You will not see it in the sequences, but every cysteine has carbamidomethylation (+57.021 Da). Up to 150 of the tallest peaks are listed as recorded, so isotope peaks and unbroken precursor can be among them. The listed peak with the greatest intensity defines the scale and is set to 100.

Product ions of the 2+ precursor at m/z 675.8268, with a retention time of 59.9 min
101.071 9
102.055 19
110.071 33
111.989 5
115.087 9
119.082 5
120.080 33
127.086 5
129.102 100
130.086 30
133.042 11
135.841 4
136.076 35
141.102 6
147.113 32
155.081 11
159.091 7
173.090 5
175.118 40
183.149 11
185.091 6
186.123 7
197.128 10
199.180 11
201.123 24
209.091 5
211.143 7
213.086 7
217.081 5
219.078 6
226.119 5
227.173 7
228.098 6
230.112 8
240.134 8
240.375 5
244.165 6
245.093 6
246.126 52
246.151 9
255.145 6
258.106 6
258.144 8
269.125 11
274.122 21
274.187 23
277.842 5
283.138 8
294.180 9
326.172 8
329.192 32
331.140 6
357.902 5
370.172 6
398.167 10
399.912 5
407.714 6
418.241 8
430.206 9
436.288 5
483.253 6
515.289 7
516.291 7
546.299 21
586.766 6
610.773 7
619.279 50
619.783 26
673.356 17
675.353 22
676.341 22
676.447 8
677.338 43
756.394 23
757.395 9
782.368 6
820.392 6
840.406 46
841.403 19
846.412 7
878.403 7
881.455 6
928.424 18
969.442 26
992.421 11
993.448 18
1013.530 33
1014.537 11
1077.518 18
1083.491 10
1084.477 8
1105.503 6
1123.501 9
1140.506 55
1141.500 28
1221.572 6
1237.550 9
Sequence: LPGNEYMQTAAR (prob. 0.99)
Mods: none
Elemental formula: C57H91N17O19S
Monoisotopic mass: 1349.6398 Da
Intensity explained: 33%
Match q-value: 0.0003
Source protein: V-type proton ATPase subunit H (MEDL_20398, A0A8S3RBV9)
Residues: 167-178
Observed mass: 1349.639 Da
Order taken from the database: Y6-M7, T9-A10
Peak labels: 101.071 (imm. Q); 102.055 (imm. E); 136.076 (imm. Y); 175.118 (y1); 183.149 (a2); 211.143 (b2); 246.151 (y2); 269.125 (internal PGN); 398.167 (internal PGNE); 418.241 (y4); 546.299 (y5); 610.773 (y11-NH3++); 619.279 (y11++); 619.783 (y11++ iso1); 840.406 (y7); 841.403 (y7 iso1); 969.442 (y8); 1083.491 (y9); 1105.503 (b10); 1123.501 (y10-NH3); 1140.506 (y10); 1141.500 (y10 iso1); 1237.550 (y11)

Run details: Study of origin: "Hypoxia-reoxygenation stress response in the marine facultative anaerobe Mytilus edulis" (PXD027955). organism=Mytilus edulis. The sample: material: digestive gland mitochondria; extract: phosphoprotein enrichment; treatment: normoxic control. Proteolysis: trypsin. Mass spectrometer: Q Exactive.